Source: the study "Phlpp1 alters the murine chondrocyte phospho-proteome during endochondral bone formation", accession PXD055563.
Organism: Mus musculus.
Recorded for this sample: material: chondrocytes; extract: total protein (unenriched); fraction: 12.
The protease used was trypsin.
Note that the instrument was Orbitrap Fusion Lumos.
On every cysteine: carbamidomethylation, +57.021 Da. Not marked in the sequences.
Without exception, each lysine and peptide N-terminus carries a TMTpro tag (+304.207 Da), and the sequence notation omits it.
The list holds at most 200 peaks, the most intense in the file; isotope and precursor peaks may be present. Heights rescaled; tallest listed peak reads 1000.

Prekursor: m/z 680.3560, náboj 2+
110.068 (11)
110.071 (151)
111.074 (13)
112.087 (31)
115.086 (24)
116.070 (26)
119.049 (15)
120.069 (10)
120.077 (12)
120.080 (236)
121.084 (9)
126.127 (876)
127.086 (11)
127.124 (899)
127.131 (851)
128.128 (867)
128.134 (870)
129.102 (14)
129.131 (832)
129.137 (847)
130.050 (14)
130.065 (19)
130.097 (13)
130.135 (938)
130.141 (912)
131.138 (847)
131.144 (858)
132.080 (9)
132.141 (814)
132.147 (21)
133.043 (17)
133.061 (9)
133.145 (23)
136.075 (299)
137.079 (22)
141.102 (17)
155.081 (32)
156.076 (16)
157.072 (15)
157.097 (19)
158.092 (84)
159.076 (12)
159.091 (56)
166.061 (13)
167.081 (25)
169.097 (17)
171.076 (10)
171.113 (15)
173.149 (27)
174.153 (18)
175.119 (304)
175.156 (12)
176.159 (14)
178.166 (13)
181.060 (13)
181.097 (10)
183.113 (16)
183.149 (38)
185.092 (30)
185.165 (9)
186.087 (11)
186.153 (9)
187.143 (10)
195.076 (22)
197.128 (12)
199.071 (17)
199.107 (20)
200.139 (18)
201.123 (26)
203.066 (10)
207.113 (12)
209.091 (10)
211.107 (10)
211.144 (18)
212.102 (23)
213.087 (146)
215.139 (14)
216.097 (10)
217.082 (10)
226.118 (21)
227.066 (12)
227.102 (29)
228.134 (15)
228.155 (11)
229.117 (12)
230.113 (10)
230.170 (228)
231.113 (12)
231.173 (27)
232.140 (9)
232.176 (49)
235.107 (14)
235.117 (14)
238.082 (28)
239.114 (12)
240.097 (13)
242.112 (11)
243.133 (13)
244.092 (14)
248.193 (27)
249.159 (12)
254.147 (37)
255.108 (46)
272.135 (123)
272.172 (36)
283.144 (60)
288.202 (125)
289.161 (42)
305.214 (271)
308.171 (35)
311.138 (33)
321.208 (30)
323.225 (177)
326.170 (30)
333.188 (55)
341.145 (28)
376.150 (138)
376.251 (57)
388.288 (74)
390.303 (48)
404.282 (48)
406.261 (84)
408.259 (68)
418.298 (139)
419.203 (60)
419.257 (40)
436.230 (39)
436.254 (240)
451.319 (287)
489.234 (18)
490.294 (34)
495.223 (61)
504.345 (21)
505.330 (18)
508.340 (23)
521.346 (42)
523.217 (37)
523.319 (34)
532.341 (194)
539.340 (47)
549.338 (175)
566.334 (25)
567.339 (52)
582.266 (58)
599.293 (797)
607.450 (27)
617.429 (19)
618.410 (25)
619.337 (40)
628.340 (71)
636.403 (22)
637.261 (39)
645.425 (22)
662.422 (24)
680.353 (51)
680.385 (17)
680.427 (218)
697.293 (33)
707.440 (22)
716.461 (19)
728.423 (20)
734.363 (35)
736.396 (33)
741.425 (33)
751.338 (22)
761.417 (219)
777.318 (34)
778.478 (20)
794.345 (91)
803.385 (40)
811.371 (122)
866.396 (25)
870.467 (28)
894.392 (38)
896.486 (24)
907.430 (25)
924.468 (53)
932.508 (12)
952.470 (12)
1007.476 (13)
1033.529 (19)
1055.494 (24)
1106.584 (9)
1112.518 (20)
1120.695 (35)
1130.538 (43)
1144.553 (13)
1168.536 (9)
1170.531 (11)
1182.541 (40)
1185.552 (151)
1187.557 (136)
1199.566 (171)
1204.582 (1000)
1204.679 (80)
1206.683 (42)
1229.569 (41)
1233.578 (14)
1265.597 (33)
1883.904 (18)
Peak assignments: 175.12 [y(1) +R]; 289.16 [y(2) +N]; 436.23 [y(3) +F]; 599.29 [y(4) +Y]; 811.37 [y(6) +PD]; 436.25 [b(1) +M]; 549.34 [b(2) +L]; 761.42 [b(4) +PD]; 158.09 [y(1)-NH3]; 272.14 [y(2)-NH3]; 419.20 [y(3)-NH3]; 582.27 [y(4)-NH3]; 697.29 [y(5)-NH3]; 794.35 [y(6)-NH3]; 907.43 [y(7)-NH3]; 408.26 [a(1)]; 521.35 [a(2)]; 680.35 [precursor^2]; 326.17 [int LPD]; 376.15 [int PDY]; 489.23 [int LPDY]; 523.22 [int PDYF]; 637.26 [int PDYFN]; 112.09 [Imm-R-NH3]; 120.08 [Imm-F]; 136.08 [Imm-Y]; 305.21 [cleaved tag]; 126.13 [reporter ion]; 127.12 [reporter ion]; 127.13 [reporter ion]; 128.13 [reporter ion]; 128.13 [reporter ion]; 129.13 [reporter ion]; 129.14 [reporter ion]; 130.14 [reporter ion]; 130.14 [reporter ion]; 131.14 [reporter ion]; 131.14 [reporter ion]; 132.14 [reporter ion]; 132.15 [reporter ion]; 133.15 [reporter ion]; 121.08 [Imm-F iso1]; 137.08 [Imm-Y iso1]
Ranking:
- MLPDYFNR | near certain, 99%
Modifications: only the fixed ones
Calculated monoisotopic mass: 1358.6977 Da
Error: -0.2 ppm
Share of listed intensity explained: 68%
Bond coverage: 6 of 7
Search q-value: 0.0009
Stretches of unproven order: P3-D4
Probably mixed in: LNIQPSETDYAVDIR/3 at m/z 680.03, with 288.20 [y(2)]; 532.34 [b(2)]; 645.43 [b(3)]; 736.40 [y(6)]; 952.47 [y(8)]; 1265.60 [y(11)]